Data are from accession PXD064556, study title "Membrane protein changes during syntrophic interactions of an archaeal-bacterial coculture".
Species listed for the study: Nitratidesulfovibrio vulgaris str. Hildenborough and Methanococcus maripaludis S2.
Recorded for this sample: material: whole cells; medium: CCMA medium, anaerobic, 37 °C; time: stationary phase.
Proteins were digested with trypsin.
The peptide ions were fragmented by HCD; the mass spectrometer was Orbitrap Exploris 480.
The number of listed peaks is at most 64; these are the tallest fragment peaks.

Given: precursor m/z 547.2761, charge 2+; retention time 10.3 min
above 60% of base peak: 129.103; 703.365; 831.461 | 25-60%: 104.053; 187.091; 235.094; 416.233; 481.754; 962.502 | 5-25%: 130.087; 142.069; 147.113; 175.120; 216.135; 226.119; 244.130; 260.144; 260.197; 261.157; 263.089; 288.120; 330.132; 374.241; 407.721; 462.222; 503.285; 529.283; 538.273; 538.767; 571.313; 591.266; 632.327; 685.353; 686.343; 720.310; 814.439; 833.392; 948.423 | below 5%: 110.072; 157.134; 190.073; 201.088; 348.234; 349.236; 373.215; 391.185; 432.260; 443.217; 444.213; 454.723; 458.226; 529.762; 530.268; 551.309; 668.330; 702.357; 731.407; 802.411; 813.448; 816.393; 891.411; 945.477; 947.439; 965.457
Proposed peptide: MMKAEELNK, probability 0.99
Modified residues: none | Theoretical neutral mass: 1092.5308 Da | Cleavages seen: 8 of 8 | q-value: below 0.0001 | Source protein: H(2)/formate:CoB-CoM heterodisulfide,ferredoxin reductase subunit C2 (hdrC2, Q6LYD7) | Residues: 1-9 | Measured neutral mass: 1092.538 Da
Explained peaks:
ion	m/z
imm(M)	104.05
y1-18	129.10
y1-17	130.09
y1	147.11
AE internal	201.09
a2	235.09
y2-17	244.13
MK internal	260.14
y2	261.16
b2	263.09
AEE internal	330.13
y3	374.24
b3	391.19
y7-17(2+)	407.72
y7(2+)	416.23
AEEL internal	443.22
b4-18	444.21
KAEE internal	458.23
b4	462.22
y8(2+)	481.75
y4	503.29
prec-18(2+)	538.27
prec-17(2+)	538.77
b5	591.27
y5	632.33
y6-18	685.35
y6-17	686.34
y6	703.37
b6	720.31
y7-18	813.45
y7-17	814.44
y7	831.46
b7	833.39
y8-17	945.48
b8	947.44
y8	962.50